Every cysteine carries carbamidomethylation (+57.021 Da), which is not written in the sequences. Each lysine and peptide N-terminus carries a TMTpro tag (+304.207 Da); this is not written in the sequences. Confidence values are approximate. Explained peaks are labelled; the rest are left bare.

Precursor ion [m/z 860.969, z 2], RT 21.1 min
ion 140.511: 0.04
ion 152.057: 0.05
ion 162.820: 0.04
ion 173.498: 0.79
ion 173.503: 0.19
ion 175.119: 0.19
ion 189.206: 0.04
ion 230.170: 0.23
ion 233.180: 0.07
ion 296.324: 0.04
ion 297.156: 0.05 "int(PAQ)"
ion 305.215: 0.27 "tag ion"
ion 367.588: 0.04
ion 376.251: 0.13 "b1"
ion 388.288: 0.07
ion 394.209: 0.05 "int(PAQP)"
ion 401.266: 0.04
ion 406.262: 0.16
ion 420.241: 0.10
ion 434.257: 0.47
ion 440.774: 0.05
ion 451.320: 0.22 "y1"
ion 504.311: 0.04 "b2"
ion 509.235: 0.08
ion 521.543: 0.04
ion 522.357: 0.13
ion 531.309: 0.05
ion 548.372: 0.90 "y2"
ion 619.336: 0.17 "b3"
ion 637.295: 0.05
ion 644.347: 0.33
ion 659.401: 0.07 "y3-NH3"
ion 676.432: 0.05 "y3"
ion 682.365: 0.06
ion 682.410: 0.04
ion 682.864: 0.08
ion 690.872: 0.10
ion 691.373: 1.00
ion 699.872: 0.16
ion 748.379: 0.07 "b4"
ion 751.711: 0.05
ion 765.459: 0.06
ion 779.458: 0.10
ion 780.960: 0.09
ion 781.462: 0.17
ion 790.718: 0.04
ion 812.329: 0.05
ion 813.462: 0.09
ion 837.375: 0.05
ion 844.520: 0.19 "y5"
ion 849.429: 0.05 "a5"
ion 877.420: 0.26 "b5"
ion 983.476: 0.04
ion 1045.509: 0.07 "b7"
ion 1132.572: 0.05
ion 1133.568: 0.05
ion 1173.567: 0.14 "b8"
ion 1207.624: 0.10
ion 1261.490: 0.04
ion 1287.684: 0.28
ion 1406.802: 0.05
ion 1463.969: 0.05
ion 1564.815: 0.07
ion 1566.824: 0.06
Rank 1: AQDEEPAQPK (high, 99%)
Mods: only the fixed ones; Theoretical neutral mass: 1719.9289 Da; Bond coverage: 8 of 9; Protein match: Family with sequence similarity 184, member B (Fam184b, A0ABK0LNU1); Species: Rattus norvegicus; Order taken from the database: P6-A7

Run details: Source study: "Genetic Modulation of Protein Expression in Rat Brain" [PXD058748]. Organism of origin: Rattus norvegicus. Recorded for this sample: material: whole brain. The proteins had been digested by trypsin. The peptide ions were fragmented by HCD; the mass spectrometer was Orbitrap Fusion.